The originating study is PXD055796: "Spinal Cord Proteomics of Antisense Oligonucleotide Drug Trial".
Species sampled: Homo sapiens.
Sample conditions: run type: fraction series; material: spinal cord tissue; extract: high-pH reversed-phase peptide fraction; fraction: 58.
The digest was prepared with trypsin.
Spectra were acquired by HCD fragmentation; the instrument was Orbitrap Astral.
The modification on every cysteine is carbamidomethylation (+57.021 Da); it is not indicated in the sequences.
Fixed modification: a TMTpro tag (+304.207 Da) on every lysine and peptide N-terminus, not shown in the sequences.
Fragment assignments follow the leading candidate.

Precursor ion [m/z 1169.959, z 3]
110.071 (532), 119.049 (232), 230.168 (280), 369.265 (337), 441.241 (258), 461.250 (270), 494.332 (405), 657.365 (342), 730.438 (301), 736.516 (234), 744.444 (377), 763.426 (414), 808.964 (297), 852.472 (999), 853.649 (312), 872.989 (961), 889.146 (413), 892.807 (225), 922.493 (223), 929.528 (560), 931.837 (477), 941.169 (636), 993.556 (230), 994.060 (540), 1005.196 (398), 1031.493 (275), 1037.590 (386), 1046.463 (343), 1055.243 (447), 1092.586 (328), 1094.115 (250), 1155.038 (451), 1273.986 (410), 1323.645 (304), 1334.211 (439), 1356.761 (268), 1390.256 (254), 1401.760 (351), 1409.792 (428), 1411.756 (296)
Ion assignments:
y11: 1323.645
b1^2+: 369.265
b3^2+: 494.332
b7^2+: 744.444
b9^2+: 872.989
b10^2+: 929.528
b11^2+: 993.556
b6-H2O: 1356.761
b18-H2O^2+: 1401.760
int LQAQ: 441.241
imm. H: 110.071
b11^2+ isotope: 994.060
Peptide: KLHEEEIQELQAQIQEQHVQIDVD (tentative)
Precursor neutral mass: 3506.855 Da